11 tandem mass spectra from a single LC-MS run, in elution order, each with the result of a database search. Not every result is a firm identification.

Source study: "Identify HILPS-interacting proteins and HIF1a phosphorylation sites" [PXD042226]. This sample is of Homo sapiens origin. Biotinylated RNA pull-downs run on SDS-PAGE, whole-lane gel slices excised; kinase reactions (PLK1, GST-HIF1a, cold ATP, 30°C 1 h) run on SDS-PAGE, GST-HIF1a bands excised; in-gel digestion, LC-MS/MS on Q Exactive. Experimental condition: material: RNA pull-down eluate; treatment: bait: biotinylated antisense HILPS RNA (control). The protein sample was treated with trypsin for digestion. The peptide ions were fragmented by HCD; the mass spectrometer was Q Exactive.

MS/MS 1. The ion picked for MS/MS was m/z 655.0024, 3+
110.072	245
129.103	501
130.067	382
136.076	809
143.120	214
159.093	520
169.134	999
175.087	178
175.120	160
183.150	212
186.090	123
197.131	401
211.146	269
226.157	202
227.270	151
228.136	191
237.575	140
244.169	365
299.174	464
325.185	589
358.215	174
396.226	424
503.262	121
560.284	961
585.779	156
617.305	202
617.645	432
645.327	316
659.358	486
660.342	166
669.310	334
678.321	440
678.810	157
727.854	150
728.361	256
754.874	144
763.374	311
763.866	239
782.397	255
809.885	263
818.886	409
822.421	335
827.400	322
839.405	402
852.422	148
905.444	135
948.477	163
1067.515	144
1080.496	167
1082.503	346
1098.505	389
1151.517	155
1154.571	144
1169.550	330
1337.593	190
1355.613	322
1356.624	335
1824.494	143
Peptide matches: {"IPVQAVWAGW[Oxidation]GHASENPK": 0.75}
Fragment assignments: immonium W at 159.093; y1-H2O at 129.103; int. VQA at 299.174; y12++ at 678.321; int. PVQA at 396.226; y15-NH3++ at 818.886; y8 at 839.405; y10 at 1098.505; y2 at 244.169; y12 isotope at 1356.624; y12-H2O++ at 669.310; y11 at 1169.550; y15++ at 827.400; y12 at 1355.613; y6 at 645.327; y14++ at 763.374; b2 at 211.146; y13++ isotope at 728.361; y7 at 782.397; immonium H at 110.072; a2 at 183.150; y2-H2O at 226.157; y12-H2O at 1337.593; y3 at 358.215; y10-H2O at 1080.496; y11-H2O at 1151.517; y13++ at 727.854

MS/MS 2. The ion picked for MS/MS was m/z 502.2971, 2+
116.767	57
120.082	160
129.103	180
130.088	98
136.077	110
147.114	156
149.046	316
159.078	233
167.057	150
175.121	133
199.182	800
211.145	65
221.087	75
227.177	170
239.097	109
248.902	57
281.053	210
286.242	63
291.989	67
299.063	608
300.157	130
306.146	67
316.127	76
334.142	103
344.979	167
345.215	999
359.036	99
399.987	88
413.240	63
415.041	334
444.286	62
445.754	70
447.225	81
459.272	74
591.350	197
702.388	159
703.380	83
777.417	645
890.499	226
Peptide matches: {"IIE[Carbamidomethyl]FVPTK": 0.90}
Fragment assignments: y3 at 345.215; a2 at 199.182; y6 at 777.417; y7 at 890.499; y5 at 591.350; y1-H2O at 129.103; b2 at 227.177; immonium F at 120.082; y1 at 147.114; int. IE[Carbamidomethyl] at 300.157; int. E[Carbamidomethyl]F at 334.142; y1-NH3 at 130.088; int. IE[Carbamidomethyl]F at 447.225; y7++ at 445.754; int. E[Carbamidomethyl]F-CO at 306.146; b3 at 413.240; y4 at 444.286

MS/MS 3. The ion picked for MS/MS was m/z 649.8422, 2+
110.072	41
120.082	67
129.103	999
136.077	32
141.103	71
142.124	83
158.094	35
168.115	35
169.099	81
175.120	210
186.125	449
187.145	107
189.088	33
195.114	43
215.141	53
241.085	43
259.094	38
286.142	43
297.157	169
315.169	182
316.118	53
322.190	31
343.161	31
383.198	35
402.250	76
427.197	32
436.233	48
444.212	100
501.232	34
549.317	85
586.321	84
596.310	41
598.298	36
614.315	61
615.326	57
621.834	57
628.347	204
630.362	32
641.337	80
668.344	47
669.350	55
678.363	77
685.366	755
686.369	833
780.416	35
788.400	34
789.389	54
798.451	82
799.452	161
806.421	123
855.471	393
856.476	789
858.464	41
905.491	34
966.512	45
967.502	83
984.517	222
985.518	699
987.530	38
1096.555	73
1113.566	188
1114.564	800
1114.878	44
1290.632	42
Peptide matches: {"GKEEGIGPENLR": 0.99}
Fragment assignments: y6 at 685.366; b2 at 186.125; y8 at 855.471; y9 at 984.517; y1 at 175.120; y5 at 628.347; y10 at 1113.566; b3 at 315.169; b3-H2O at 297.157; b4 at 444.212; a6 at 586.321; y9-NH3 at 967.502; y7 at 798.451; b2-NH3 at 169.099; p-NH3++ at 641.337; y3 at 402.250; b6 at 614.315; int. EEG at 316.118; y6-NH3 at 668.344; y9-H2O at 966.512; b6-H2O at 596.310; b2-H2O at 168.115; y1-NH3 at 158.094; b5 at 501.232

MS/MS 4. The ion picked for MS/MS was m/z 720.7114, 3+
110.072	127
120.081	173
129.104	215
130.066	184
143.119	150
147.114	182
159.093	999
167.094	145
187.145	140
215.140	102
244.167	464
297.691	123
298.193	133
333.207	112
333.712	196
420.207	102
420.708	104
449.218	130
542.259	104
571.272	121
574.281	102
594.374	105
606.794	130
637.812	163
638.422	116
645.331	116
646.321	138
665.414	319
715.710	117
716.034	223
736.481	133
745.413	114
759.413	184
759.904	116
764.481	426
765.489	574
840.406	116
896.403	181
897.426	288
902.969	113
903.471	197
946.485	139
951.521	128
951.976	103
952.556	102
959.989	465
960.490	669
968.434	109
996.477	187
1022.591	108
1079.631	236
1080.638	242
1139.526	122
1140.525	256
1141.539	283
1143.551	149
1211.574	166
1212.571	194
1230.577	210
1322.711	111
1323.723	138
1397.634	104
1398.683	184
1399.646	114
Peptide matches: {"RIPVQAVWAGWGH[Carbamidomethyl]ASENPK": 0.70}
Fragment assignments: immonium W at 159.093; y2 at 244.167; b7 at 764.481; b6 at 665.414; y1-H2O at 129.104; y1 at 147.114; a7 at 736.481; immonium H at 110.072; b5++ at 297.691; y10 at 1139.526; y6 at 645.331; b6++ at 333.207; b5 at 594.374; y7++ isotope at 420.708; y5 at 574.281; y7++ at 420.207

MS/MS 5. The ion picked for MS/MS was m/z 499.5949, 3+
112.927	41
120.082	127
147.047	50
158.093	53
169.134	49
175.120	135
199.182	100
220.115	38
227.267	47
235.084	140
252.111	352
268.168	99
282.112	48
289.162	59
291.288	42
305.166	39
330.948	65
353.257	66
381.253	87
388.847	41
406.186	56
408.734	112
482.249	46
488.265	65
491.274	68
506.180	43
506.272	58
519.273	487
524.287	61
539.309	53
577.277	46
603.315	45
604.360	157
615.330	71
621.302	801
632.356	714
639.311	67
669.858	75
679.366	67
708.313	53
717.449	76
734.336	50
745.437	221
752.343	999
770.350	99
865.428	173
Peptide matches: {"NHPGLLLMD[Dehydrated]TTFR": 0.50, "NHPGLLLMDT[Dehydrated]TFR": 0.20, "NHPGLLLMDTT[Dehydrated]FR": 0.20}
Positional isomers that this scan does not fully resolve.
Fragment assignments under the best match: y6 at 752.343; y5 at 621.302; b6 at 632.356; b5 at 519.273; b2 at 252.111; b7 at 745.437; y7 at 865.428; a6 at 604.360; b2-NH3 at 235.084; y1 at 175.120; immonium F at 120.082; int. PGL at 268.168; int. PGLL at 381.253; a7 at 717.449; b6-NH3 at 615.330; a5 at 491.274; y4 at 524.287; y4-H2O at 506.272; b4 at 406.186; y1-NH3 at 158.093; y6-H2O at 734.336; y2-NH3 at 305.166

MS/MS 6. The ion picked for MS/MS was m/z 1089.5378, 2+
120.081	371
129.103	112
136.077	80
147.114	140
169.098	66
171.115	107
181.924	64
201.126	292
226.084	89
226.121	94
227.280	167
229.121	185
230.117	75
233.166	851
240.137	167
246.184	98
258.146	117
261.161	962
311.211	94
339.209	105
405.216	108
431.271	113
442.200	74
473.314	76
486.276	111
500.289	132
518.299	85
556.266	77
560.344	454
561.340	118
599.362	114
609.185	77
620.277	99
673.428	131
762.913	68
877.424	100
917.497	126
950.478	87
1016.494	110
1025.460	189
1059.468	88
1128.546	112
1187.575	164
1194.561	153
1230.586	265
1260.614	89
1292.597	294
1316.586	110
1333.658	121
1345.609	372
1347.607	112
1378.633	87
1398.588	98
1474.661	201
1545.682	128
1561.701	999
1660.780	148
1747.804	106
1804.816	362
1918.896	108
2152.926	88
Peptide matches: {"FIIGSVSEDN[Ammonia-loss]SEDEISNLVK": 0.70}
Fragment assignments: y14 at 1561.701; b2 at 261.161; a2 at 233.166; y5 at 560.344; y12 at 1345.609; immonium F at 120.081; y17 at 1804.816; int. IS at 201.126; y11 at 1230.586; y13 at 1474.661; int. IGS-H2O at 240.137; y15 at 1660.780; y1 at 147.114; b5-H2O at 500.289; y6 at 673.428; y8 at 917.497; int. IGS at 258.146; b6-H2O at 599.362; b4 at 431.271; y1-H2O at 129.103; int. IG at 171.115; y16 at 1747.804; y2 at 246.184; b5 at 518.299; y4 at 473.314

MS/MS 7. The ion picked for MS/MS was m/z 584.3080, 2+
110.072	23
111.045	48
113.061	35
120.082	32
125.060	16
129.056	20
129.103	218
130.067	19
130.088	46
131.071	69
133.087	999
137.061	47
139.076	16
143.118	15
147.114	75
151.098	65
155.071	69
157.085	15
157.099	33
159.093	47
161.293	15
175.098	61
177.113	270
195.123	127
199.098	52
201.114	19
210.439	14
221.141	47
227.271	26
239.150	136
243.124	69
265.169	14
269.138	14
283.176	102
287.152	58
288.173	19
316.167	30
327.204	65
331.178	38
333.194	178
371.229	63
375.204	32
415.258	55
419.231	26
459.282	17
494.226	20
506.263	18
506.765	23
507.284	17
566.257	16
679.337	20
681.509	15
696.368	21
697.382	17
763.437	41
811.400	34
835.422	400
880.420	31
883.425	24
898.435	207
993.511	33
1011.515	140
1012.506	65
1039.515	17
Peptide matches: {"GVISDILDWK plus a sodium ion in place of a proton (+21.982 Da), site not determined": 0.90}
Fragment assignments: b8 at 835.422; a2 at 129.103; y7 at 898.435; y2 at 333.194; y8 at 1011.515; y1 at 147.114; immonium W at 159.093; y1-NH3 at 130.088; y6 at 811.400; y8-H2O at 993.511; b2 at 157.099; y7-H2O at 880.420; y2-NH3 at 316.167; y5 at 696.368; y8++ at 506.263; y4-NH3 at 566.257

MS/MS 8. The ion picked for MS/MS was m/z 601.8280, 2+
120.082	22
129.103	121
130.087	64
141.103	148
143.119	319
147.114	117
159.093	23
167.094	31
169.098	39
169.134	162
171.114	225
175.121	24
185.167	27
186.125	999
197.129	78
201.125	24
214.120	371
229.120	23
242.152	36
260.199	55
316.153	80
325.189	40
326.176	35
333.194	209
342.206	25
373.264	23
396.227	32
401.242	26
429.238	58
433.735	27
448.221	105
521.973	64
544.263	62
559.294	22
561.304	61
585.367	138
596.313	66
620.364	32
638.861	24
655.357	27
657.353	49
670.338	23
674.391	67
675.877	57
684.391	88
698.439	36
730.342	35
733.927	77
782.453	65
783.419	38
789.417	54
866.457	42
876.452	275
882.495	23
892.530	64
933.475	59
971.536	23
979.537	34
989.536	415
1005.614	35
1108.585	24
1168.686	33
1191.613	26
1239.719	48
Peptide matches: no confident match

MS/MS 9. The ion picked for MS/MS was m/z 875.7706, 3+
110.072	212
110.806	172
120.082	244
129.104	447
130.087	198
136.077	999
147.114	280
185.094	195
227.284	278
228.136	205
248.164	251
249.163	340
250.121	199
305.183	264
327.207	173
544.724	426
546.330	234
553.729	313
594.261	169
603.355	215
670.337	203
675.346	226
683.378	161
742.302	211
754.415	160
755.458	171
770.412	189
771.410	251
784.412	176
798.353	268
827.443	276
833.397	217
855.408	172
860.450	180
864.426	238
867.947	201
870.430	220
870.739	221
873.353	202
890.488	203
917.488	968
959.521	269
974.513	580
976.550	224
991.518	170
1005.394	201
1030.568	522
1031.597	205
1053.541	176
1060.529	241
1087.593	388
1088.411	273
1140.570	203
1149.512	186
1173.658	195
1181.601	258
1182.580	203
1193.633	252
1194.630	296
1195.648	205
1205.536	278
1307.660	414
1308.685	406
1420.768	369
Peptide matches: {"[Carbamidomethyl]-EENKSDMNTVLNYIFSHAQVTK": 0.10, "EE[Carbamidomethyl]NKSDMNTVLNYIFSHAQVTK": 0.10, "E[Carbamidomethyl]ENKSDMNTVLNYIFSHAQVTK": 0.05, "EENK[Carbamidomethyl]SDMNTVLNYIFSHAQVTK": 0.05}
Positional isomers that this scan does not fully resolve.
Fragment assignments under the best match: immonium Y at 136.077; y8 at 917.488; y9 at 1030.568; y1-H2O at 129.104; b9-H2O++ at 544.724; y11 at 1307.660; y12 at 1420.768; b9++ at 553.729; y10 isotope at 1194.630; y1 at 147.114; b9-H2O at 1088.411; b13++ at 798.353; y10 at 1193.633; y2 at 248.164; immonium F at 120.082; y5 at 546.330; immonium H at 110.072; b6-H2O at 742.302; int. LN at 228.136; b7-H2O at 873.353; y15++ at 867.947; b8 at 1005.394; y1-NH3 at 130.087; y7 at 770.412; b10-H2O++ at 594.261; y6 at 683.378

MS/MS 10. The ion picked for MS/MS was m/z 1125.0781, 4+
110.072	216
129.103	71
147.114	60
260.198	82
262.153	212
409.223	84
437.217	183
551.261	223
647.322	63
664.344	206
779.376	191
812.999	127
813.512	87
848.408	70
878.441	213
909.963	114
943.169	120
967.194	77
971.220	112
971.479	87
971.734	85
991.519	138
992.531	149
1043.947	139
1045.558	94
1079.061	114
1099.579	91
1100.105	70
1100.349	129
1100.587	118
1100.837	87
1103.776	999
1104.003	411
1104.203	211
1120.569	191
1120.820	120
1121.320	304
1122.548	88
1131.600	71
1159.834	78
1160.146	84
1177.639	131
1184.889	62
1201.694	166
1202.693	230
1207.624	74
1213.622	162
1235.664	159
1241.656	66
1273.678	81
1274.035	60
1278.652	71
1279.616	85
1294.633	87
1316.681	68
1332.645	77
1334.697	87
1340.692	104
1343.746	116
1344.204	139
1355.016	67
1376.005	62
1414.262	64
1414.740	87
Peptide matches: no peptide assigned

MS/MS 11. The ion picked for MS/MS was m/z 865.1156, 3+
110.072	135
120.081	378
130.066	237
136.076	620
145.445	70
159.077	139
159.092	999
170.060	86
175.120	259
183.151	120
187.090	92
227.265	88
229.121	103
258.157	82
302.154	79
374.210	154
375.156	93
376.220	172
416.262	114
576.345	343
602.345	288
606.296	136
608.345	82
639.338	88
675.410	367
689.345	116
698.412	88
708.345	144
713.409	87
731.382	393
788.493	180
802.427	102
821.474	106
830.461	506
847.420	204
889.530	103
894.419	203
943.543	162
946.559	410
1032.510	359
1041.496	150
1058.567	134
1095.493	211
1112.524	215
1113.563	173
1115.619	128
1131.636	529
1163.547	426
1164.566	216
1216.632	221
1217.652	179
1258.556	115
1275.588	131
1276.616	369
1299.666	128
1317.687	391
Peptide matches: {"LQ[Ammonia-loss]VEH[Oxidation]PVTEMITGTDLVEWQLR": 0.40}
Fragment assignments: immonium W at 159.092; y6 at 830.461; b10 at 1163.547; y5 at 731.382; y11 at 1317.687; b11 at 1276.616; b9 at 1032.510; y4 at 602.345; y1 at 175.120; y10 at 1216.632; y7 at 943.543; int. TG at 159.077; b5 at 606.296; immonium H at 110.072; y8 at 1058.567; y11-H2O at 1299.666; b12++ at 689.345; y3 at 416.262; int. VE at 229.121; b7 at 802.427; int. TGTD at 375.156